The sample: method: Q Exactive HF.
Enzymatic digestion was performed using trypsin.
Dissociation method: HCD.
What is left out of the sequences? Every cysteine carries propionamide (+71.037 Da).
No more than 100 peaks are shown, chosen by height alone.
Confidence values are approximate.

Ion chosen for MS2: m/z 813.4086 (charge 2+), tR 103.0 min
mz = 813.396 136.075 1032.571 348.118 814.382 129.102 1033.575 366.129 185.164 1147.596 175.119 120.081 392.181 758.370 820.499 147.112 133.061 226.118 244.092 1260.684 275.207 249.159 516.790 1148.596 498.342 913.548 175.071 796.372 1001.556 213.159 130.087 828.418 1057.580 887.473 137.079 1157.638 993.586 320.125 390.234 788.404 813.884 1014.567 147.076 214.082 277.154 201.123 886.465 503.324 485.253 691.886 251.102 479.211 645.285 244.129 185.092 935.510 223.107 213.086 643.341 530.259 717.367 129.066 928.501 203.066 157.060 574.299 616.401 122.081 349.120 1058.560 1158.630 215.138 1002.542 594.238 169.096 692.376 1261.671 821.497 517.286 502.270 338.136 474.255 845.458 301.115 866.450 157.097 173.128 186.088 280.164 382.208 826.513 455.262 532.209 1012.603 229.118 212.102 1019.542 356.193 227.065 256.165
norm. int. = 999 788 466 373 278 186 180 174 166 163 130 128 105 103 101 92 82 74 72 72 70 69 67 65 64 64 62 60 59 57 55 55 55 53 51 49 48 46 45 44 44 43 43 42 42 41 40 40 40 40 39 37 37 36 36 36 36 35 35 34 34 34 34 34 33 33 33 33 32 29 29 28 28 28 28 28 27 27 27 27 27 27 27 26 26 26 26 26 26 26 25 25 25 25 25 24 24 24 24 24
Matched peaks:
* 147.112 = y1 +K
* 275.207 = y2 +K
* 390.234 = y3 +D
* 616.401 = y5 +LL
* 935.510 = y8 +DGF
* 1032.571 = y9 +P
* 516.790 = y9^2
* 1147.596 = y10 +D
* 574.299 = y10^2
* 1260.684 = y11 +L
* 203.066 = b2 +DS
* 366.129 = b3 +Y
* 479.211 = b4 +L
* 594.238 = b5 +D
* 129.102 = y1-H2O
* 130.087 = y1-NH3
* 1014.567 = y9-H2O
* 348.118 = b3-H2O
* 175.071 = a2
* 338.136 = a3
* 185.092 = internal DP-CO
* 201.123 = internal LD-CO
* 213.086 = internal DP
* 223.107 = internal SY-CO
* 229.118 = internal LD
* 244.129 = internal DK
* 249.159 = internal YL-CO
* 251.102 = internal SY
* 277.154 = internal YL
* 320.125 = internal DGF
* 392.181 = internal YLD
* 530.259 = internal PDGFL
* 643.341 = internal PDGFLL
* 120.081 = immonium F
* 136.075 = immonium Y
* 137.079 = immonium Y M+1
* 349.120 = b3-H2O M+1
* 1033.575 = y9 M+1
* 1148.596 = y10 M+1
ID: DSYLDPDGFLLDKK
Probability correct: 99%
Not ruled out: -
Modifications: none | Chemical formula: C74H112N16O25 | Theoretical neutral mass: 1624.7985 Da | Precursor error: +2.6 ppm | Backbone bonds with an ion: 9 of 13 | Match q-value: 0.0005 | Order not fixed by the main ion series: D1-S2, D7-F9